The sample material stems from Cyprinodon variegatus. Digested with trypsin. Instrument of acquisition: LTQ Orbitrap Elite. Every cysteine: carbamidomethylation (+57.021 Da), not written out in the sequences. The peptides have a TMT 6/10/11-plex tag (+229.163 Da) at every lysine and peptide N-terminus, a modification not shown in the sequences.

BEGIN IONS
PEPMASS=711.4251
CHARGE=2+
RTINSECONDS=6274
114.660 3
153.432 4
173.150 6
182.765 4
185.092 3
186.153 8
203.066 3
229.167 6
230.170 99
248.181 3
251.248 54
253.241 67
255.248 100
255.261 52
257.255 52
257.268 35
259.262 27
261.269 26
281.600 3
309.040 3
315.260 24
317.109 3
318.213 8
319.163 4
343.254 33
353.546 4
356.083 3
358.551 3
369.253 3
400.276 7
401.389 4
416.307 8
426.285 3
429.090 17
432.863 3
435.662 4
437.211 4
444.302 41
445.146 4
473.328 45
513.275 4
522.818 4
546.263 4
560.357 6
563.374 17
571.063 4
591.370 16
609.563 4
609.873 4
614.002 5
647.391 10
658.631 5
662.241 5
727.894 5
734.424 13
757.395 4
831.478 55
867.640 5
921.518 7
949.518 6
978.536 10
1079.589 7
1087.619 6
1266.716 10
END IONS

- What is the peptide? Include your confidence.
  {"LTFPSSSPK": 0.99}

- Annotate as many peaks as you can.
  473.328 = y2, 560.357 = y3, 647.391 = y4, 734.424 = y5, 831.478 = y6, 978.536 = y7, 1079.589 = y8, 343.254 = b1, 444.302 = b2, 591.370 = b3, 949.518 = b7, 315.260 = a1, 416.307 = a2, 563.374 = a3, 921.518 = a7, 230.170 = tag ion

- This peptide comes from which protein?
  NOC2-like nucleolar associated transcriptional repressor (A0A3Q2CJ97), residues 221 to 229.